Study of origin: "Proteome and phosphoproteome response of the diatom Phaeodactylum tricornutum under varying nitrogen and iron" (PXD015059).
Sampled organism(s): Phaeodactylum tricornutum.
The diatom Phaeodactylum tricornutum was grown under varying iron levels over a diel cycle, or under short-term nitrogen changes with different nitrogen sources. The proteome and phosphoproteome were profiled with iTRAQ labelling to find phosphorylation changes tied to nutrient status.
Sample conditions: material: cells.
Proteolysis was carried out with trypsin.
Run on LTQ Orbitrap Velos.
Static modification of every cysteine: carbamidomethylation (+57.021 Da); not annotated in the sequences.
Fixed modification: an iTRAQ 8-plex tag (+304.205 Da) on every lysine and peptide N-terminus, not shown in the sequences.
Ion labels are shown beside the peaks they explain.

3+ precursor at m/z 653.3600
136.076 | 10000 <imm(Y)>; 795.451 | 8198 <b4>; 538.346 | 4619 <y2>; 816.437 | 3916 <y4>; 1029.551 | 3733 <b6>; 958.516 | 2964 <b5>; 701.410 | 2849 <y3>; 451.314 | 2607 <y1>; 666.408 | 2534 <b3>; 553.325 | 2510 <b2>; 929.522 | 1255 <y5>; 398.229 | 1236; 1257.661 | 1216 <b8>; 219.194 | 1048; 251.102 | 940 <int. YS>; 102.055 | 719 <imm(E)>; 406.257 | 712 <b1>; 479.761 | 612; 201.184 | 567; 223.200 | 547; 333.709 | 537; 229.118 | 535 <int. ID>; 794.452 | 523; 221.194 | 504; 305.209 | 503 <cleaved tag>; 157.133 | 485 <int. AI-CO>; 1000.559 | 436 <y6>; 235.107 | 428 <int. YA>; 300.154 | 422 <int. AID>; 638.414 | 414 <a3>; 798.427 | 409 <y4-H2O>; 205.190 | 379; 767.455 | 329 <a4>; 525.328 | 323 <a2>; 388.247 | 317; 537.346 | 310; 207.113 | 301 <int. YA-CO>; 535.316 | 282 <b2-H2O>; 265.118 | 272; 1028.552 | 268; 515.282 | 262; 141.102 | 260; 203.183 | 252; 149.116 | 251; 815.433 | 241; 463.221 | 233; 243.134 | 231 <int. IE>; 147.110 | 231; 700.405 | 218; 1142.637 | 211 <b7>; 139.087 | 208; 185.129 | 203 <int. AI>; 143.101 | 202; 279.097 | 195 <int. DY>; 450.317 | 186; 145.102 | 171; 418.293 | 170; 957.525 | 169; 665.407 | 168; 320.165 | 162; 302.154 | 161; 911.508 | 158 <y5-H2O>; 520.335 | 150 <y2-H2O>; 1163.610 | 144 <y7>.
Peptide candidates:
* TFIEYAIDYSK [high, 99%]
PTMs: only the fixed ones
Calculated monoisotopic mass: 1957.0658 Da
Precursor mass error: -3.9 ppm
Bond coverage: 10 of 10
Protein match: Enoyl-[acyl-carrier-protein] reductase (NADH) (PTTT1_LOCUS28402, A0A8J9S8F9)
Location: 243-253
Observed mass: 1957.058 Da